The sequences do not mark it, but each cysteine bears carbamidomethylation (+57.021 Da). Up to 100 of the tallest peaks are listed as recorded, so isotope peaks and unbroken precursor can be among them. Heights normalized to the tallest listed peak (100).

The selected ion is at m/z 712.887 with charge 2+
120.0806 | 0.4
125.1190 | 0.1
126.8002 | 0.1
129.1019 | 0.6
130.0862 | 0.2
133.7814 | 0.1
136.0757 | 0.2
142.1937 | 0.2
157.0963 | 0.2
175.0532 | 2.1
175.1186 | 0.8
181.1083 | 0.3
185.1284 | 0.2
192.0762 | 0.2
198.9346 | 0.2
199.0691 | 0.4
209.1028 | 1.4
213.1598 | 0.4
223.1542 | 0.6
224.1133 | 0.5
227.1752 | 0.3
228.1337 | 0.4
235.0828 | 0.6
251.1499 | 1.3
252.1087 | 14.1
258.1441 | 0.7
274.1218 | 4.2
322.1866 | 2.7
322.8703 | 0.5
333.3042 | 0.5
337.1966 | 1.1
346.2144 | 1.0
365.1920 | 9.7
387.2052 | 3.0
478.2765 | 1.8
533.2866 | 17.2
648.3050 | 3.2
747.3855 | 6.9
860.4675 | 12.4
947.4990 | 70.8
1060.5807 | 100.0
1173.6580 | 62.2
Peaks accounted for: 175.1186 y1, 533.2866 y4, 648.3050 y5, 747.3855 y6, 860.4675 y7, 947.4990 y8, 1060.5807 y9, 1173.6580 y10, 252.1087 b2, 365.1920 b3, 478.2765 b4, 224.1133 a2, 337.1966 a3, 213.1598 int(LV), 223.1542 int(HL-CO), 227.1752 int(LL), 251.1499 int(HL)
Best hit: (+43.01)-AHLLSLVDVMQR
Confidence: fairly high
Mods: carbamylation on the N-terminus
Share of listed intensity explained: 94%
Bonds covered: 8 of 11
Source protein: von Willebrand factor (VWF, P04275)
Precursor neutral mass: 1423.759 Da

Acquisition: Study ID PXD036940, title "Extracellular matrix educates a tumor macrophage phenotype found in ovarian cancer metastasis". Sample species: Homo sapiens. The study asks whether the tumor extracellular matrix directly educates tumor-associated macrophage phenotypes in ovarian cancer omental metastasis. Patient metastatic tissues were decellularized, and their ECM composition was profiled by ECM-focused proteomics; these profiles were grouped into ECM composition groups and related to disease score and immune cell counts. Monocytes were then cultured on the decellularized tissues. Conditions of this sample: clinical group: ovarian cancer metastasis; extract: ECM enrichment, urea solubilization, trypsin digest. Digestion enzyme: trypsin. Instrument of acquisition: Q Exactive.